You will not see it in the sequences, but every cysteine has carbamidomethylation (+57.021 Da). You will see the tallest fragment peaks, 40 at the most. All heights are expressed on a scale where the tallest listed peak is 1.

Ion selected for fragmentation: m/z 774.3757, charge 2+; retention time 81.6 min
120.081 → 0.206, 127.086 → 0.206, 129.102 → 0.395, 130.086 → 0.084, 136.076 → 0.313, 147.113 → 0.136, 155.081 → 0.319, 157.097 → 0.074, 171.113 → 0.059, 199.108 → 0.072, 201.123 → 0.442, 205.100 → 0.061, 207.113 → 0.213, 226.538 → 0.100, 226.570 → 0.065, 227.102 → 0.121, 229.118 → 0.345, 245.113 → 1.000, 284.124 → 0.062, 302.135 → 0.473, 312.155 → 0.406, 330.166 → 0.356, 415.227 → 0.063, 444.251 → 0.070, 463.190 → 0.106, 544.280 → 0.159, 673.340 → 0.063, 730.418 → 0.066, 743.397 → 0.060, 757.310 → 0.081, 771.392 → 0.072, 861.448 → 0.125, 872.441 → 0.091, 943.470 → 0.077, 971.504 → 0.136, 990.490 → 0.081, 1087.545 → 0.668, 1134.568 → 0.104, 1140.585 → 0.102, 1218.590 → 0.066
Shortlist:
1. DITMPEMNGIDAIK 99%
Chemical formula: C65H110N16O23S2; Precursor error: -0.2 ppm; Protein: Response regulator with CheY-like receiver, AAA-type ATPase, and DNA-binding domains (Ferpe_0479, H9UAS5); Organism: Fervidobacterium pennivorans
Marked peaks:
mz,ion
129.10,y1-H2O
130.09,y1-NH3
147.11,y1
201.12,a2
229.12,b2
312.16,b3-H2O
330.17,b3
544.28,y10++
730.42,y7
861.45,y8
990.49,y9
1087.55,y10
1218.59,y11

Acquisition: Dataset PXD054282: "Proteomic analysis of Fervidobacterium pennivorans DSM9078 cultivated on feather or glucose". Taxonomy: Fervidobacterium pennivorans DSM 9078. The sample: strain: DSM 9078; genome: CP003260. For digestion, trypsin was used. The data come from Orbitrap Exploris 480.